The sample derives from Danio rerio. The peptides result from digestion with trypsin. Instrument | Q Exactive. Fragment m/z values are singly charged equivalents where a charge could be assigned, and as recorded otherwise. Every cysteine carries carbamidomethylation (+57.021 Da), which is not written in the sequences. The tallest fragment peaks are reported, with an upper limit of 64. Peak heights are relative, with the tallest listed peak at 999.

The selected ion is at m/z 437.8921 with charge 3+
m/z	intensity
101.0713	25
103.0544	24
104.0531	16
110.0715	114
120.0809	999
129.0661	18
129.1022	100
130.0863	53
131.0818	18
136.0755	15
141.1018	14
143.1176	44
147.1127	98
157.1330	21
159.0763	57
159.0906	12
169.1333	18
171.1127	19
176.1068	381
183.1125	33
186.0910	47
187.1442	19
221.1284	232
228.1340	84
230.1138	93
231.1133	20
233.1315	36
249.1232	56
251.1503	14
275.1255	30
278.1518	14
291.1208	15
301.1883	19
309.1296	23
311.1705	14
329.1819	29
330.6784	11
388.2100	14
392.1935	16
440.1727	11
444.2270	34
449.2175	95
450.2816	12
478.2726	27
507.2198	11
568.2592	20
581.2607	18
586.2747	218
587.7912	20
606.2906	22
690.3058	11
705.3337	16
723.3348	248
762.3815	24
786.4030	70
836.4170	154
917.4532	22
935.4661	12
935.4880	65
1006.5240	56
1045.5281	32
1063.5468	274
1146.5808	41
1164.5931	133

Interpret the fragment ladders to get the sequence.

At charge 3+, a precursor m/z of 437.8921 gives a neutral mass of 1310.654 Da.

y series, read from the C-terminus, starting from water plus a proton (19.018):
y1 147.1127: +128.0949 = K
y2 278.1518: +131.0391 = M
y3 392.1935: +114.0417 = N
y4 449.2175: +57.0240 = G
y5 586.2747: +137.0572 = H
y6 723.3348: +137.0601 = H
y7 836.4170: +113.0822 = L/I
y8 935.4880: +99.0710 = V
y9 1006.5240: +71.0360 = A
y10 1063.5468: +57.0228 = G
y11 1164.5931: +101.0463 = T
Step from the final y ion to the whole peptide (MH+): 147.07 = F

The matched peptide reads FTGAVLHHGNMK and has a calculated mass of 1310.655 Da. The steps do not tell L from I, so the letters chosen there are not shown by the ladders.

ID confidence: almost certain
What each peak is: 101.0713 -> int GA-CO | 104.0531 -> M immonium | 110.0715 -> H immonium | 120.0809 -> F immonium | 129.0661 -> int GA | 129.1022 -> y1-H2O | 130.0863 -> y1-NH3 | 131.0818 -> int TG-CO | 143.1176 -> int AV-CO | 147.1127 -> y1 | 159.0763 -> int TG | 171.1127 -> int AV | 221.1284 -> a2 | 228.1340 -> int GAV | 230.1138 -> int TGA | 231.1133 -> b2-H2O | 249.1232 -> b2 | 251.1503 -> int LH | 275.1255 -> int HH | 278.1518 -> y2 | 309.1296 -> int HGN | 329.1819 -> int TGAV | 388.2100 -> int LHH | 392.1935 -> y3 | 440.1727 -> int HGNM | 449.2175 -> y4 | 586.2747 -> y5 | 723.3348 -> y6 | 836.4170 -> y7 | 935.4880 -> y8 | 1006.5240 -> y9 | 1063.5468 -> y10 | 1146.5808 -> y11-H2O | 1164.5931 -> y11